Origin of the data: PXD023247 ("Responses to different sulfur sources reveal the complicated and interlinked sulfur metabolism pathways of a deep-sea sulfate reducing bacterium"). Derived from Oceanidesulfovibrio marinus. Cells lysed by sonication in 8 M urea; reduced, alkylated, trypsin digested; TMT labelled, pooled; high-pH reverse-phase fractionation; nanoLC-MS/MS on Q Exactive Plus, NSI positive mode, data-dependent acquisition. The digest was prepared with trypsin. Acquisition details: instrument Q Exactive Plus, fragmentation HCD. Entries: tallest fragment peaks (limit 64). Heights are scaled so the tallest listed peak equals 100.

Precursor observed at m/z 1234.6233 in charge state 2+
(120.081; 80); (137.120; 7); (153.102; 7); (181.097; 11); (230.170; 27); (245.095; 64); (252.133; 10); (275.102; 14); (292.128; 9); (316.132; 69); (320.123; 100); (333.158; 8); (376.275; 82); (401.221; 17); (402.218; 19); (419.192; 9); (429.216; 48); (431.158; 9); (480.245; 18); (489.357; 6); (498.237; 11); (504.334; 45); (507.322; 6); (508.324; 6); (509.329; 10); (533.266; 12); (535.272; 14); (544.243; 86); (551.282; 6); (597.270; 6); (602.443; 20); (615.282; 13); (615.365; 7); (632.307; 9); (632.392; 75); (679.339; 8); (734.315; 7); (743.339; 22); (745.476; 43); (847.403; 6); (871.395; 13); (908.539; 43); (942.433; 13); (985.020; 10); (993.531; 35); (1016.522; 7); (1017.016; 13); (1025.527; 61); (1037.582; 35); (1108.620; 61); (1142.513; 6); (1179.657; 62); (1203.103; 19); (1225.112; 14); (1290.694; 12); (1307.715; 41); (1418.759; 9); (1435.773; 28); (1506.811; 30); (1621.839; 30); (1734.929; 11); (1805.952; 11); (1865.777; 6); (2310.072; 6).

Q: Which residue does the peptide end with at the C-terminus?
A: K, lysine.

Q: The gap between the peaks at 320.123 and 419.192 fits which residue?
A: The step is 99.069; valine (V) has residue mass 99.068 and matches it.

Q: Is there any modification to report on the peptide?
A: Yes, it is modified: oxidation on M6 and a TMT 6/10/11-plex tag on K20.

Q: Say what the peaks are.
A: imm(F) (120.081), whole tag (230.170), int(PM(ox)) (245.095), a3 (292.128), int(PM(ox)A) (316.132), b3 (320.123), y1 (376.275), int(GFVP) (401.221), b4 (419.192), int(PM(ox)AL) (429.216), b5-H2O (498.237), y2 (504.334), int(PM(ox)ALD) (544.243), int(PM(ox)ALDA) (615.282), y3-NH3 (615.365), y3 (632.392), b7 (734.315), y4 (745.476), b8 (847.403), y5 (908.539), y16-CH4SO²⁺ (993.531), y16-H2O²⁺ (1016.522), y16-NH3²⁺ (1017.016), y16²⁺ (1025.527), y6 (1037.582), y7 (1108.620), y8 (1179.657), y9-NH3 (1290.694), y9 (1307.715), y10-NH3 (1418.759), y10 (1435.773), y11 (1506.811), y12 (1621.839), y13 (1734.929), y14 (1805.952)

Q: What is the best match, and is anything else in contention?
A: DGFVPM(ox)ALDAQQAAEYIQQK(tmt) (very strong)

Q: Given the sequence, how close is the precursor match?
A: Compared with the calculated m/z (1234.6201), the error amounts to +2.6 ppm.

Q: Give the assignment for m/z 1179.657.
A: The ion y8 accounts for m/z 1179.657: the last 8 residues (AAEYIQQK), charge 1+.

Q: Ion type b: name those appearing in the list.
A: b3, b4, b7 and b8.

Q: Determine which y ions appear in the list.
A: y1, y2, y3, y4, y5, y6, y7, y8, y9, y10, y11, y12, y13, y14 and y16.